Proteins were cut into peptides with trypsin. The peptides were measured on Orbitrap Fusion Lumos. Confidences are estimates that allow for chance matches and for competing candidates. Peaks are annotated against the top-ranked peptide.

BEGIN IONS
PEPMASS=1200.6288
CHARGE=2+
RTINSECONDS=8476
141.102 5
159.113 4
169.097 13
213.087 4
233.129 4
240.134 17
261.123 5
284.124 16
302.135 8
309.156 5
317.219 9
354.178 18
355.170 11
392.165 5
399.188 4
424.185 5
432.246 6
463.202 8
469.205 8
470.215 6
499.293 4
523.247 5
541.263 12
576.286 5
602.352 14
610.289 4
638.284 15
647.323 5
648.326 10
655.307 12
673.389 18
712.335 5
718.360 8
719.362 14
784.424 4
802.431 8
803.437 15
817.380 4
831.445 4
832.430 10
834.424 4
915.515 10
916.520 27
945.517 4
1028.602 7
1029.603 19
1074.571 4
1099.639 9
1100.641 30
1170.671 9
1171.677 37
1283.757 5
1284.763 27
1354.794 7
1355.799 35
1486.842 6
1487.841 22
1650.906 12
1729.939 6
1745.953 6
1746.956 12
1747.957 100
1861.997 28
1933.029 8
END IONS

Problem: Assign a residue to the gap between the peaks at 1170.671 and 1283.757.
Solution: The step is 113.086; leucine or isoleucine (L/I) has residue mass 113.084 and matches it.

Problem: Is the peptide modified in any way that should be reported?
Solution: No reportable modification.

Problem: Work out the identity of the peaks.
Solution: 317.219 = y3 | 432.246 = y4 | 602.352 = y6 | 673.389 = y7 | 802.431 = y8 | 915.515 = y9 | 1028.602 = y10 | 1099.639 = y11 | 1170.671 = y12 | 1283.757 = y13 | 1354.794 = y14 | 1745.953 = y17 | 302.135 = b3 | 399.188 = b4 | 541.263 = b6 | 655.307 = b7 | 784.424 = y8-H2O | 169.097 = b2-H2O | 284.124 = b3-H2O | 523.247 = b6-H2O | 638.284 = b7-NH3 | 159.113 = a2 | 240.134 = internal-PAA | 354.178 = internal-PAAN | 392.165 = internal-PYM | 463.202 = internal-PYMA | 576.286 = internal-PYMAL | 647.323 = internal-PYMALA

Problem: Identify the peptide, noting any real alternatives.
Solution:
#1 SVDPAANPYMALAAILEAGLDGIK (99%)